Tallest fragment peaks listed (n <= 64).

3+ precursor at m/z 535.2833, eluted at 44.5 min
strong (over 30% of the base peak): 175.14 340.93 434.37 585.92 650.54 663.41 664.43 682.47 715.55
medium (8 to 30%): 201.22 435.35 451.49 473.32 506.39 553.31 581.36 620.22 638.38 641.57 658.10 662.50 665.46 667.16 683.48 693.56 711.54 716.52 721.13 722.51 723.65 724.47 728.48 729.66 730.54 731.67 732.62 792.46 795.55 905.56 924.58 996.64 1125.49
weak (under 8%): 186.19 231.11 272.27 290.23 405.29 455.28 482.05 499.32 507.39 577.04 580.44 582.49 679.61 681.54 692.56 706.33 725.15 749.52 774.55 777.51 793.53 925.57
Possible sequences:
1. [iTRAQ8plex]-EFTLEFSRDR (99%)
Modified residues: an iTRAQ 8-plex tag on the N-terminus | Monoisotopic mass: 1602.8309 Da | Explained intensity: 54% | Cleavages seen: 7 of 9 | Order taken from the database: F6-R8
Peak annotations:
| m/z | ion |
|---|---|
| 175.14 | y1 |
| 272.27 | y2-H2O |
| 290.23 | y2 |
| 340.93 | y5 2+ |
| 405.29 | y6 2+ |
| 434.37 | b1 |
| 435.35 | b1 13C |
| 553.31 | a2 |
| 577.04 | y9-H2O 2+ |
| 581.36 | b2 |
| 582.49 | b2 13C |
| 585.92 | y9 2+ |
| 658.10 | b8 2+ |
| 663.41 | y5-NH3 |
| 682.47 | b3 |
| 683.48 | b3 13C |
| 715.55 | b9 2+ |
| 777.51 | b4-H2O |
| 792.46 | y6-NH3 |
| 793.53 | y6-NH3 13C |
| 795.55 | b4 |
| 905.56 | y7-NH3 |
| 924.58 | b5 |
| 925.57 | b5 13C |

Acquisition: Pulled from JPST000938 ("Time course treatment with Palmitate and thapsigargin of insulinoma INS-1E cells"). The analysed material came from Rattus rattus. Rat INS-1E insulinoma cells were treated with palmitate or thapsigargin over a time course (0, 4, 16, 24 h) in biological duplicate, each set labelled with iTRAQ 8-plex. The study maps the beta-cell proteome response to lipotoxicity and ER stress. Conditions of this sample: material: INS-1E insulinoma cells; strain: INS-1E. Proteins were subjected to digestion with trypsin. Peptides were fragmented with CID and the spectra were recorded on LTQ Orbitrap Velos. MS2 resolution: low (0.5 m/z tolerance).